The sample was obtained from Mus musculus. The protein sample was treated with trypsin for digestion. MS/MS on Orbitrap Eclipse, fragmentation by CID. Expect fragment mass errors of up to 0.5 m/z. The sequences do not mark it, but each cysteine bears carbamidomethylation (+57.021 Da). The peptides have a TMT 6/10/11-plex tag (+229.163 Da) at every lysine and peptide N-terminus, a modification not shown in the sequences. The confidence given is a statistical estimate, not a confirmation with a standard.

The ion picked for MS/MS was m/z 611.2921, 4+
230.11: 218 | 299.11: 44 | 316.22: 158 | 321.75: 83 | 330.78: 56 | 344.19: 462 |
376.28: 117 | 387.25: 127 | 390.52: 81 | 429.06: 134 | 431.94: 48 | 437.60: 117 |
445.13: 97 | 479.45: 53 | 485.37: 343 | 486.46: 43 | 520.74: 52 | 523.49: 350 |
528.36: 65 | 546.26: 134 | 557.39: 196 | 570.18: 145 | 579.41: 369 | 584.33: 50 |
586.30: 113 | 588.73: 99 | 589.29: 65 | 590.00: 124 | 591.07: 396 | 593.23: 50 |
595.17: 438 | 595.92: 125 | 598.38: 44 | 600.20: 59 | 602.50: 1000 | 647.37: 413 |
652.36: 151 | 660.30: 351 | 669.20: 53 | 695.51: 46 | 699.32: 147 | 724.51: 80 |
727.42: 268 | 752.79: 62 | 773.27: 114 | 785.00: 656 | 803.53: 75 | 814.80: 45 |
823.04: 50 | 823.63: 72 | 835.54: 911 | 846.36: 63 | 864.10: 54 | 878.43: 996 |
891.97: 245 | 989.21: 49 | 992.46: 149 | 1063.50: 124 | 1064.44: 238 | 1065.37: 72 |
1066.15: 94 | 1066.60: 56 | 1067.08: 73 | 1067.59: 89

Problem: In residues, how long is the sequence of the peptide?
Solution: 18 residues long.

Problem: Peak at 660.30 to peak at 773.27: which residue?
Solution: Taking the difference yields 112.97, in agreement with leucine or isoleucine (L/I), residue mass 113.08.

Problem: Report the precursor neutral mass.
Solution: 2441.139 Da; that is (m/z − 1.00728) times 4.

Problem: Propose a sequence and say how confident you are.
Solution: SQTNLTDCPFHDQPHLM(ox)R
Confidence: 99%
Other contenders: none close

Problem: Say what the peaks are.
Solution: y5 (669.20), y10^2+ (647.37), y11^2+ (727.42), y11^3+ (485.37), y12^2+ (785.00), y13^2+ (835.54), y13^3+ (557.39), y14^2+ (891.97), y14^3+ (595.17), y17^2+ (1063.50), b2 (445.13), b3 (546.26), b4 (660.30), b5 (773.27), b12^2+ (823.63), y5-NH3 (652.36), y9-H2O^2+ (590.00), b3-H2O (528.36), b13-H2O^2+ (878.43)

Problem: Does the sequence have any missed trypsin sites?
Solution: Zero.